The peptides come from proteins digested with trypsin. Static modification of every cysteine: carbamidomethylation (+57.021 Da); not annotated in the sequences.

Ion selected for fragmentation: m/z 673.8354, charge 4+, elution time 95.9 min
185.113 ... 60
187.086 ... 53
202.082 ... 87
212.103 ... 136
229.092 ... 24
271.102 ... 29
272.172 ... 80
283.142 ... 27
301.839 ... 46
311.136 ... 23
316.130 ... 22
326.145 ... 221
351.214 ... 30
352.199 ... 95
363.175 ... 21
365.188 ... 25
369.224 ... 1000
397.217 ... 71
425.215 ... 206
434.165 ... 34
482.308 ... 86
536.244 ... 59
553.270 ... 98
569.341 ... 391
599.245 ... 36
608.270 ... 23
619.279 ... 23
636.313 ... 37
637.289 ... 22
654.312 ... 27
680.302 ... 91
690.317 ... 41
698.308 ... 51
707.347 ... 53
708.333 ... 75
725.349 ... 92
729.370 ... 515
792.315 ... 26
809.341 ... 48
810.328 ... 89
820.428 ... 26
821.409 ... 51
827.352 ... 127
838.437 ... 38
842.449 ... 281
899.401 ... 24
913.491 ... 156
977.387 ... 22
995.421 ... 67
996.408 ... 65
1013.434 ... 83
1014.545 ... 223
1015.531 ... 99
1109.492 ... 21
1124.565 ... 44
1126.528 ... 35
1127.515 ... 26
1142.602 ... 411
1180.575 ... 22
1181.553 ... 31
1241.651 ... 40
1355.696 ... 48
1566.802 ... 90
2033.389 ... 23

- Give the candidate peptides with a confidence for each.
    NSSYFVEWIPNNVQTALCSIPPR | confident, 99%

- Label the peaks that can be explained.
  185.113 [y3^2+]; 202.082 [b2]; 212.103 [internal PN]; 229.092 [internal NN]; 271.102 [b3-H2O]; 272.172 [y2]; 283.142 [internal YF-CO]; 311.136 [internal YF]; 316.130 [internal EW]; 326.145 [internal PNN]; 351.214 [y3-H2O]; 352.199 [y3-NH3]; 365.188 [y6^2+]; 369.224 [y3]; 425.215 [internal PNNV]; 434.165 [b4-H2O]; 482.308 [y4]; 553.270 [internal PNNVQ]; 569.341 [y5]; 599.245 [b5]; 680.302 [b6-H2O]; 698.308 [b6]; 729.370 [y6]; 809.341 [b7-H2O]; 810.328 [b7-NH3]; 827.352 [b7]; 842.449 [y7]; 913.491 [y8]; 995.421 [b8-H2O]; 996.408 [b8-NH3]; 1013.434 [b8]; 1014.545 [y9]; 1109.492 [b9-NH3]; 1126.528 [b9]; 1142.602 [y10]; 1241.651 [y11]; 1355.696 [y12]; 1566.802 [y14]

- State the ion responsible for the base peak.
  That peak, m/z 369.224, is y3: the last 3 residues (PPR), charge 1+.

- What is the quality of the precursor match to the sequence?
  The mass error is +0.4 ppm, as the calculated m/z is 673.8352.

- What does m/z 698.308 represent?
  m/z 698.308 = b6; the first 6 residues (NSSYFV), charge 1+.